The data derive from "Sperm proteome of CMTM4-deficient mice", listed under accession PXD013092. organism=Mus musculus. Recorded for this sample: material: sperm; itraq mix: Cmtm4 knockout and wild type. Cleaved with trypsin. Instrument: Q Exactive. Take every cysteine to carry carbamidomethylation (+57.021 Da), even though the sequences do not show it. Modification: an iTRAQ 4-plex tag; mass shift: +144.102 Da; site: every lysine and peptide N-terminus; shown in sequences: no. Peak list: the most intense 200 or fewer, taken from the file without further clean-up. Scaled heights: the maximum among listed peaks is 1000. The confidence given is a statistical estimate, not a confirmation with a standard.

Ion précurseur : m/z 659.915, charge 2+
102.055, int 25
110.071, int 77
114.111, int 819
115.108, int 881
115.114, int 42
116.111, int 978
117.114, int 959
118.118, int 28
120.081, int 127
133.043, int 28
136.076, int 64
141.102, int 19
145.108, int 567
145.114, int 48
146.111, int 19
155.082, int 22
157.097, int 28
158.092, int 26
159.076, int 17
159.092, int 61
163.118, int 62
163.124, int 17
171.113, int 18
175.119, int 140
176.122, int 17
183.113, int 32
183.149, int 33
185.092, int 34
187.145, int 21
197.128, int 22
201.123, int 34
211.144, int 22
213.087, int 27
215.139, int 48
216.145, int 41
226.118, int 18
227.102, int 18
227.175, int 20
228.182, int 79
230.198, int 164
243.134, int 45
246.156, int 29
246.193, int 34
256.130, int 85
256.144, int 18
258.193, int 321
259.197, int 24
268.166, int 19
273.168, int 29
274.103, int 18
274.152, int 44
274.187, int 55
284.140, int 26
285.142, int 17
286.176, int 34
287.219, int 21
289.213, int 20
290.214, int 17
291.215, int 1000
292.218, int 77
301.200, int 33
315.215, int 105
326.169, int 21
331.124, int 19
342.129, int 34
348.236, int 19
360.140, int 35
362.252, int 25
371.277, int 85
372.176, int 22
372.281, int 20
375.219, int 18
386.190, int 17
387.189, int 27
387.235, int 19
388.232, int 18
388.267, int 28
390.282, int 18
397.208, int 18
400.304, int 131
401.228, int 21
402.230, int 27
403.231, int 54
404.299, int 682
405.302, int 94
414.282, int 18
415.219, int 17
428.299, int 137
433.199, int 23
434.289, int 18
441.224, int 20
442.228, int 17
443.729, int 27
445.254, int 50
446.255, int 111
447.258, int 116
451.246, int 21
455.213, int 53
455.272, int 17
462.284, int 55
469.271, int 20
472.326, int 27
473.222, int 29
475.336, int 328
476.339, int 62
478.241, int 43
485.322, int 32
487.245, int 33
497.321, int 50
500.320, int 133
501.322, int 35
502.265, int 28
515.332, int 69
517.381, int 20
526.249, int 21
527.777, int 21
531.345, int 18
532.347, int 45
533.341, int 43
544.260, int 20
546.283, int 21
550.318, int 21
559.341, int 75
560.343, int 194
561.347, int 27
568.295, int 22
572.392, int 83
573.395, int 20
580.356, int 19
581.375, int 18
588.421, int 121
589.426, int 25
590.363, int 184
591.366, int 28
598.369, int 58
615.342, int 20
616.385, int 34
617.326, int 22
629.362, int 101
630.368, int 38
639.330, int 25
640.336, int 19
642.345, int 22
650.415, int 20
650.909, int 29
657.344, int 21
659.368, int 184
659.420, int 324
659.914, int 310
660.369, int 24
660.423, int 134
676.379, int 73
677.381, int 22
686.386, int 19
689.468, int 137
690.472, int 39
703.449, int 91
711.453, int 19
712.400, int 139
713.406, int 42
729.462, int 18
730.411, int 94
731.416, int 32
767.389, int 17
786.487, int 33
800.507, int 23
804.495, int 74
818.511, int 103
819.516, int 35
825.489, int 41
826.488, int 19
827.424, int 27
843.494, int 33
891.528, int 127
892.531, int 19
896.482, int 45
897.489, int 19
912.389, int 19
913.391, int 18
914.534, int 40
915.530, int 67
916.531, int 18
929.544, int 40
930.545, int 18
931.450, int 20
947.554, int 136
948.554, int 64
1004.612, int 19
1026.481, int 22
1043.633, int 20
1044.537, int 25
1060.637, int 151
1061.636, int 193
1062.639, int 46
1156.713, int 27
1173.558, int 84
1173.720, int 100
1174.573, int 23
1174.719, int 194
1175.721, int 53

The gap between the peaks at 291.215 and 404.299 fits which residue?
gap=113.084; residue=leucine or isoleucine (L/I); residue mass=113.084

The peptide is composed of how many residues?
Length: 10 residues.

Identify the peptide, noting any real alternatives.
{"LGLSTLGELK": "99%"}

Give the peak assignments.
| m/z | ion |
|---|---|
| 291.215 | y(1) |
| 116.111 | tag reporter |
| 117.114 | tag reporter |
| 115.108 | tag reporter |
| 114.111 | tag reporter |
| 404.299 | y(2) |
| 145.108 | whole tag |
| 258.193 | b(1) |
| 659.914 | parent 2+ |
| 1061.636 | y(9) |
| 590.363 | y(4) |
| 230.198 | a(1) |
| 428.299 | b(3) |
| 400.304 | a(3) |
| 891.528 | y(7) |
| 315.215 | b(2) |
| 405.302 | y(2) iso1 |
| 703.449 | y(5) |
| 292.218 | y(1) iso1 |
| 804.495 | y(6) |
| 515.332 | b(4) |
| 915.530 | b(8) |
| 598.369 | b(5)-H2O |
| 274.187 | y(1)-NH3 |
| 497.321 | b(4)-H2O |
| 1062.639 | y(9) iso1 |
| 533.341 | y(3) |
| 115.114 | tag reporter |
| 616.385 | b(5) |
| 786.487 | b(7) |
| 650.909 | parent-H2O 2+ |
| 591.366 | y(4) iso1 |
| 118.118 | tag reporter iso1 |
| 102.055 | imm E |
| 259.197 | b(1) iso1 |
| 287.219 | a(2) |
| 146.111 | whole tag iso1 |
| 1004.612 | y(8) |
| 711.453 | b(6)-H2O |
| 892.531 | y(7) iso1 |
| 729.462 | b(6) |
| 916.531 | b(8) iso1 |
Probable co-eluting peptide: IIEETLALK (2+), giving b(2) 371.277, y(3) 475.336, b(3) 500.320, y(4) 588.421, b(4) 629.362, y(5) 689.468, b(5) 730.411, y(6) 818.511, b(6) 843.494, b(7) 914.534, y(7) 947.554, y(8) 1060.637